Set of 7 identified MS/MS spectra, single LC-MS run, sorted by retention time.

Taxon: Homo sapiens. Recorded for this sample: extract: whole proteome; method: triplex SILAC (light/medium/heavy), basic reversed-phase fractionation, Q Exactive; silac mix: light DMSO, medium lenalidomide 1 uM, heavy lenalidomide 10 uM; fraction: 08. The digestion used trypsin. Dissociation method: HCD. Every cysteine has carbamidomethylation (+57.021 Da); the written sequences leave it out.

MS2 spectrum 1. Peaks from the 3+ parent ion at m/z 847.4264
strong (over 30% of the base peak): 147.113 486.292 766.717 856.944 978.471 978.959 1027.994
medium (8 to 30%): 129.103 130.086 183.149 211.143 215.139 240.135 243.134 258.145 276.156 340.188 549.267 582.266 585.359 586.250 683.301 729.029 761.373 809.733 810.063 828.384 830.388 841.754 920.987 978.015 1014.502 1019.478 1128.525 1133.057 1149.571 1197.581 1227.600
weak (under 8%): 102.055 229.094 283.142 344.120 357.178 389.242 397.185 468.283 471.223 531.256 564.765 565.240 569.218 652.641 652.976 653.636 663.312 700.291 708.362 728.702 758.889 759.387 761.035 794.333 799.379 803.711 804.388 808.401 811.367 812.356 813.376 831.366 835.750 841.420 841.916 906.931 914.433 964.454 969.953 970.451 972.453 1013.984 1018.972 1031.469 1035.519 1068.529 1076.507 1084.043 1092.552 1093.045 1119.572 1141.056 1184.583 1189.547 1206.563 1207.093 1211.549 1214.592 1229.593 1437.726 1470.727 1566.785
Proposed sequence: LENNDNKPVTNSRDTQEVPLEK [99%]
PTMs: none
Peak identities: 102.06 -> Imm-E; 129.10 -> y1-H2O; 130.09 -> y1-NH3; 147.11 -> y1; 183.15 -> int(PL-CO); 211.14 -> int(PL); 215.14 -> a2; 229.09 -> int(NN); 243.13 -> b2; 258.15 -> y2-H2O; 276.16 -> y2; 340.19 -> int(PLE); 344.12 -> int(NND); 357.18 -> b3; 389.24 -> y3; 468.28 -> y4-H2O; 471.22 -> b4; 486.29 -> y4; 569.22 -> b5-NH3; 585.36 -> y5; 586.25 -> b5; 700.29 -> b6; 708.36 -> y12++; 728.70 -> y19+++; 758.89 -> y13++; 759.39 -> y13++ isotope; 766.72 -> y20+++; 799.38 -> b14++; 809.73 -> y21+++; 810.06 -> y21+++ isotope; 811.37 -> b7-NH3; 828.38 -> b7; 841.42 -> precursor-H2O+++; 841.75 -> precursor-NH3+++; 856.94 -> y15++; 920.99 -> y16++; 969.95 -> b17-NH3++; 970.45 -> b17-NH3++ isotope; 978.02 -> y17++; 978.47 -> b17++; 1018.97 -> b18-H2O++; 1019.48 -> b18-NH3++; 1027.99 -> b18++; 1035.52 -> y18++; 1076.51 -> b19++; 1084.04 -> y19-NH3++; 1092.55 -> y19++; 1093.05 -> y19++ isotope; 1133.06 -> b20++; 1141.06 -> y20-NH3++; 1149.57 -> y20++; 1197.58 -> b21++

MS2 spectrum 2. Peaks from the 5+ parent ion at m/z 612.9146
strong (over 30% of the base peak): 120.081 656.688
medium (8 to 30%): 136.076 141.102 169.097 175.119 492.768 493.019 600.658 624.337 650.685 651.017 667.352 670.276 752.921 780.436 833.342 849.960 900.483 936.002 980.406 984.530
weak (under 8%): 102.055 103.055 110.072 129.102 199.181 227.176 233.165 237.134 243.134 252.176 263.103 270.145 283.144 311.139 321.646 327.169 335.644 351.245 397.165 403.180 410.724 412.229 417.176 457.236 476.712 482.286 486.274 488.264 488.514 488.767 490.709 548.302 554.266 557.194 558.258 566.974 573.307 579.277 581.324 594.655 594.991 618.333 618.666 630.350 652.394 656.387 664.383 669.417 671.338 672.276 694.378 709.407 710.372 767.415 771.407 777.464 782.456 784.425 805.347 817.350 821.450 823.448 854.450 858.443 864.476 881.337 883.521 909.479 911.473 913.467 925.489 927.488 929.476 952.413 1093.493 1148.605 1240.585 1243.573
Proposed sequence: VHCCLYFIPATGHSLRPLDIEFMKR [99%]
PTMs: only the fixed ones
Peak identities: 102.06 -> Imm-E; 110.07 -> Imm-H; 120.08 -> Imm-F; 136.08 -> Imm-Y; 141.10 -> int(PA-CO); 169.10 -> int(PA); 175.12 -> y1; 237.13 -> b2; 243.13 -> int(IE); 270.15 -> int(PAT); 283.14 -> int(YF-CO); 311.14 -> int(YF); 327.17 -> int(PATG); 335.64 -> b5++; 397.17 -> b3; 412.23 -> y6++; 417.18 -> b6++; 490.71 -> b7++; 557.19 -> b4; 566.97 -> y14+++; 581.32 -> y4; 600.66 -> y15+++; 624.34 -> y16+++; 656.69 -> y17+++; 670.28 -> b5; 694.38 -> y18+++; 709.41 -> y11++; 710.37 -> y5; 752.92 -> y12++; 805.35 -> a6; 821.45 -> y13++; 823.45 -> y6; 833.34 -> b6; 849.96 -> y14++; 900.48 -> y15++; 927.49 -> y16-NH3++; 936.00 -> y16++; 952.41 -> a7; 980.41 -> b7; 984.53 -> y17++; 1093.49 -> b8; 1148.61 -> y9; 1243.57 -> b10-H2O

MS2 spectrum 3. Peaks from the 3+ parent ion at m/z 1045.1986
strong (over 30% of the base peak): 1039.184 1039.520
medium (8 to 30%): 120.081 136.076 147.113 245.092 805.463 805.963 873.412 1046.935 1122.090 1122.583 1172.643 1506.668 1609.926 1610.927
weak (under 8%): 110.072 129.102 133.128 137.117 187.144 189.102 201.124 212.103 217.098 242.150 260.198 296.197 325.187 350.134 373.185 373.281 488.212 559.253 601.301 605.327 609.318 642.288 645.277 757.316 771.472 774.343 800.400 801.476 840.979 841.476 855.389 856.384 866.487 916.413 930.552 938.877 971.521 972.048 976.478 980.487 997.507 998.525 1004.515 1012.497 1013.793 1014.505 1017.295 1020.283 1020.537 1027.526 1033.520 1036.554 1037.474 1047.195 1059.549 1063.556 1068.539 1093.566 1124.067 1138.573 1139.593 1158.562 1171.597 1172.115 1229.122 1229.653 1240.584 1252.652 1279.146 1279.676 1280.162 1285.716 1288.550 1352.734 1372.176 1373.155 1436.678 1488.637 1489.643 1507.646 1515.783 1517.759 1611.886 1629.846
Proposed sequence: (+42.01)-YGKDATNVGDEGGFAPNILENKEGLELLK [98%]
PTMs: acetylation on the N-terminus
Peak identities: 120.08 -> Imm-F; 129.10 -> y1-H2O; 136.08 -> Imm-Y; 147.11 -> y1; 187.14 -> y3++; 212.10 -> int(PN); 245.09 -> b2-H2O; 260.20 -> y2; 325.19 -> int(PNI); 373.19 -> b3-H2O; 373.28 -> y3; 488.21 -> b4-H2O; 559.25 -> b5-H2O; 645.28 -> b13-NH3++; 774.34 -> b7-H2O; 801.48 -> y7; 805.46 -> y14++; 805.96 -> y14++ isotope; 840.98 -> y15++; 841.48 -> y15++ isotope; 873.41 -> b8-H2O; 916.41 -> b18-NH3++; 971.52 -> y18++; 1027.53 -> y19-NH3++; 1037.47 -> b20-NH3++; 1039.18 -> precursor-H2O+++; 1039.52 -> precursor-NH3+++; 1093.57 -> y20++; 1122.09 -> y21++; 1122.58 -> y21++ isotope; 1158.56 -> b22-NH3++; 1171.60 -> y22++; 1172.64 -> y10; 1279.15 -> y24++; 1285.72 -> y11; 1288.55 -> b13-H2O; 1372.18 -> y26++; 1506.67 -> b15-H2O; 1507.65 -> b15-NH3; 1609.93 -> y14; 1610.93 -> y14 isotope

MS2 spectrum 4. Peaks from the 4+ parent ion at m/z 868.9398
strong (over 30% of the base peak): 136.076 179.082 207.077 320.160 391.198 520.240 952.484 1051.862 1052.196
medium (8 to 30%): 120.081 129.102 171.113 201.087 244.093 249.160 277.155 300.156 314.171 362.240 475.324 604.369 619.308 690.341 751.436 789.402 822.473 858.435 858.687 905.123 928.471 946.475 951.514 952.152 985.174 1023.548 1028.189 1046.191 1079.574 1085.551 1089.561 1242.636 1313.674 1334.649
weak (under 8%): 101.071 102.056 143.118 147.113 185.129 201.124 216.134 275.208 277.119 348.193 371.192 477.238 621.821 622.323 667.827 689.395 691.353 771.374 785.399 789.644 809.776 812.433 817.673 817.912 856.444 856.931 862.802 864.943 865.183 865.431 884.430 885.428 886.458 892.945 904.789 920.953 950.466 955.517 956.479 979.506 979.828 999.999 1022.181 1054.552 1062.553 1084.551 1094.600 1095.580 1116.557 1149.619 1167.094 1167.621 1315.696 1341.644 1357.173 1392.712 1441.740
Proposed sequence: (+43.01)-YLAEVAAGDDKKGIVDQSQQAYQEAFEISKK [99%]
PTMs: carbamylation on the N-terminus
Peak identities: 101.07 -> Imm-Q; 102.06 -> Imm-E; 120.08 -> Imm-F; 129.10 -> y1-H2O; 136.08 -> Imm-Y; 143.12 -> int(VA-CO); 147.11 -> y1; 171.11 -> int(VA); 179.08 -> a1; 185.13 -> int(LA); 201.09 -> int(AE); 201.12 -> int(IS); 207.08 -> b1; 216.13 -> int(SK); 244.09 -> int(DQ); 275.21 -> y2; 277.12 -> int(FE); 300.16 -> int(AEV); 314.17 -> int(LAE); 320.16 -> b2; 362.24 -> y3; 371.19 -> int(AEVA); 391.20 -> b3; 475.32 -> y4; 477.24 -> int(FEIS); 520.24 -> b4; 604.37 -> y5; 619.31 -> b5; 621.82 -> y10++; 622.32 -> y10++ isotope; 690.34 -> b6; 751.44 -> y6; 785.40 -> y13++; 822.47 -> y7; 884.43 -> b24+++; 892.95 -> y15++; 904.79 -> y24+++; 905.12 -> y24+++ isotope; 928.47 -> y25+++; 950.47 -> y16++; 951.51 -> y8; 952.15 -> y26+++; 952.48 -> b18++; 985.17 -> y27+++; 1000.00 -> y17++; 1028.19 -> y28+++; 1051.86 -> y29+++; 1052.20 -> y29+++ isotope; 1062.55 -> y9-NH3; 1079.57 -> y9; 1089.56 -> y30+++; 1242.64 -> y10; 1313.67 -> y11; 1441.74 -> y12

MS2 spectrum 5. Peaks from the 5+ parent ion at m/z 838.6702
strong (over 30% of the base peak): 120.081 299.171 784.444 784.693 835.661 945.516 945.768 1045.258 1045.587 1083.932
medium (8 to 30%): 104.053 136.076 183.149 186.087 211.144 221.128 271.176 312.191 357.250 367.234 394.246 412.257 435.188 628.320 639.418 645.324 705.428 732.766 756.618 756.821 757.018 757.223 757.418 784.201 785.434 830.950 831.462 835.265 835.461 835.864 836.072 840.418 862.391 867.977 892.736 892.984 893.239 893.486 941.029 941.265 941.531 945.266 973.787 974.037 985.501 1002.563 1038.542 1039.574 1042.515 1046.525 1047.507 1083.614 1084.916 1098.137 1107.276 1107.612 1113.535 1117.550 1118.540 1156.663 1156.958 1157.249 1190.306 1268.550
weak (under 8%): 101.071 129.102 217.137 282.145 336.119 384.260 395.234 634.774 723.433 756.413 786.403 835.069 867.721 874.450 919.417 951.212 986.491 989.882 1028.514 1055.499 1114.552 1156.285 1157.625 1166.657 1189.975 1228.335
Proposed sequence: QGLLPLTFADPADYNKIHPVDKLTIQGLKDFTPGKPLK [90%]
PTMs: none
Peak identities: 101.07 -> a1; 120.08 -> Imm-F; 129.10 -> y1-H2O; 136.08 -> Imm-Y; 186.09 -> b2; 271.18 -> a3; 282.15 -> b3-NH3; 299.17 -> b3; 312.19 -> int(PLT); 357.25 -> y3; 384.26 -> a4; 394.25 -> b4-H2O; 395.23 -> b4-NH3; 412.26 -> b4; 435.19 -> int(TFAD); 639.42 -> y6; 645.32 -> int(PLTFAD); 705.43 -> b7-H2O; 723.43 -> b7; 835.07 -> precursor-H2O^5; 835.27 -> precursor-NH3^5; 835.46 -> precursor-NH3^5 isotope; 835.66 -> precursor-NH3^5 2nd isotope; 835.86 -> precursor-NH3^5 3rd isotope; 941.53 -> b9; 1002.56 -> y9; 1038.54 -> b10-H2O; 1045.26 -> y28+++; 1045.59 -> y28+++ isotope; 1083.61 -> y29+++; 1098.14 -> y20++; 1107.28 -> y30+++; 1107.61 -> y30+++ isotope; 1156.29 -> y31+++; 1166.66 -> y21++; 1189.98 -> y32+++; 1190.31 -> y32+++ isotope

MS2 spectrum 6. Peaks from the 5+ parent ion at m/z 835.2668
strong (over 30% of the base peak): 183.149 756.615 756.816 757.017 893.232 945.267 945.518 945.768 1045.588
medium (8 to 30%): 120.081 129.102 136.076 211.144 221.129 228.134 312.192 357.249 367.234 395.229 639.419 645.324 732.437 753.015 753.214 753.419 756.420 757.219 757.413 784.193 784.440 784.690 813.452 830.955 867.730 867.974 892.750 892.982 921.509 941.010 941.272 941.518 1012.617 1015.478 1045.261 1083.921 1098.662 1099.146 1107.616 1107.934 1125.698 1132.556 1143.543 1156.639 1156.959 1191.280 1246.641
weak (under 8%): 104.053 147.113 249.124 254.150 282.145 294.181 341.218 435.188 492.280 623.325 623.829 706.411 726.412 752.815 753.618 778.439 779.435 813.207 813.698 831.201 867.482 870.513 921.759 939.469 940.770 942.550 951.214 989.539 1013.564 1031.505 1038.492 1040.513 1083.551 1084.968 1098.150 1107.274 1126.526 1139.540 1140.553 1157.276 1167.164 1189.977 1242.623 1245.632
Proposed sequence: (-17.03)-QGLLPLTFADPADYNKIHPVDKLTIQGLKDFTPGKPLK [90%]
PTMs: cyclisation to pyroglutamate on the N-terminus
Peak identities: 120.08 -> Imm-F; 129.10 -> y1-H2O; 136.08 -> Imm-Y; 147.11 -> y1; 254.15 -> a3; 282.15 -> b3; 357.25 -> y3; 367.23 -> a4; 395.23 -> b4; 492.28 -> b5; 639.42 -> y6; 706.41 -> b7; 732.44 -> y20+++; 870.51 -> y8-NH3; 1045.26 -> y28+++; 1045.59 -> y28+++ isotope; 1098.15 -> y20++; 1107.27 -> y30+++; 1107.62 -> y30+++ isotope; 1189.98 -> y32+++

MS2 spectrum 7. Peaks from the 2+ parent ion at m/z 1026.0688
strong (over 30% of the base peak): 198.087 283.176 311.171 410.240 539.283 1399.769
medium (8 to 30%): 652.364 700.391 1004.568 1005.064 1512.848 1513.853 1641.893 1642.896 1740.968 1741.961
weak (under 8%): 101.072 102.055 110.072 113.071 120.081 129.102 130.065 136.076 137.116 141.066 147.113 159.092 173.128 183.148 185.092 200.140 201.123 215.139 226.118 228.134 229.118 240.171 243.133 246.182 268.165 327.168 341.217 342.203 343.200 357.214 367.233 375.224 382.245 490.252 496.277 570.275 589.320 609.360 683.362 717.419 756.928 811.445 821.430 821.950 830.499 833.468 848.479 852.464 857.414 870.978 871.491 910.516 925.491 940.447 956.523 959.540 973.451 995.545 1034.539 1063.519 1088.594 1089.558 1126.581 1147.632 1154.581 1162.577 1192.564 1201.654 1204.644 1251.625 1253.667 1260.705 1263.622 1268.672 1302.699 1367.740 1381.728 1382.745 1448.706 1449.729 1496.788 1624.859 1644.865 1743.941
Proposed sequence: (+43.01)-PGIVELPTLEELKVDEVK [99%]
PTMs: carbamylation on the N-terminus
Peak identities: 102.06 -> Imm-E; 113.07 -> a1; 129.10 -> y1-H2O; 141.07 -> b1; 147.11 -> y1; 198.09 -> b2; 201.12 -> int(VE-CO); 215.14 -> int(TL); 229.12 -> int(VE); 243.13 -> int(EL); 246.18 -> y2; 283.18 -> a3; 311.17 -> b3; 342.20 -> int(IVE); 343.20 -> int(KVD); 357.21 -> y3-H2O; 375.22 -> y3; 382.25 -> a4; 410.24 -> b4; 490.25 -> y4; 539.28 -> b5; 570.28 -> int(PTLEE); 589.32 -> y5; 652.36 -> b6; 683.36 -> int(PTLEEL); 700.39 -> y12++; 717.42 -> y6; 756.93 -> y13++; 830.50 -> y7; 870.98 -> y15++; 959.54 -> y8; 1382.75 -> y12-NH3; 1399.77 -> y12; 1512.85 -> y13; 1513.85 -> y13 isotope; 1624.86 -> y14-NH3; 1641.89 -> y14; 1642.90 -> y14 isotope; 1740.97 -> y15; 1741.96 -> y15 isotope